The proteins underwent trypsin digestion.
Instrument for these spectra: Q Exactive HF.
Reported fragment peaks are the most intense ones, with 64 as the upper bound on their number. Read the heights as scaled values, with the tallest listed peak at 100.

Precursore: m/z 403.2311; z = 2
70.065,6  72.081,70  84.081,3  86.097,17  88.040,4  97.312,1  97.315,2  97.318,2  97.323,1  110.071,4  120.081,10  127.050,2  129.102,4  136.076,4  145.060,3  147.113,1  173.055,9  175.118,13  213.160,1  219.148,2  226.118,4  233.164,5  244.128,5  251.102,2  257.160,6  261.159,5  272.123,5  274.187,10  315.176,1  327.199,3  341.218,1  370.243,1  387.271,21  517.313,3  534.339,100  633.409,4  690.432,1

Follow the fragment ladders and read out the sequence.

Precursor (2+) at m/z 403.2311: neutral mass 804.448 Da.

Stepping through the y ions from the C-terminus, beginning from water plus a proton (19.018):
y1 175.118: +156.100 = R
y2 274.187: +99.069 = V
y3 387.271: +113.084 = L/I
y4 534.339: +147.068 = F
y5 633.409: +99.070 = V
y6 690.432: +57.023 = G
Last y ion to MH+: 115.02 = D

b series from the N-terminal end, starting value H+ (1.007):
b2 173.055: +172.048 = perhaps D + G (order unknown)
b3 272.123: +99.068 = V

The peptide assignment is DGVFLVR, for which the calculated mass is 804.449 Da. The ladders do not distinguish L from I.

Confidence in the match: 99%
Ions assigned:
imm V: 72.081
imm L/I: 86.097
a1: 88.040
imm F: 120.081
a2: 145.060
b2: 173.055
y1: 175.118
int LV: 213.160
int FL-CO: 233.164
a3: 244.128
y2-NH3: 257.160
int FL: 261.159
b3: 272.123
y2: 274.187
y3-NH3: 370.243
y3: 387.271
y4-NH3: 517.313
y4: 534.339
y5: 633.409
y6: 690.432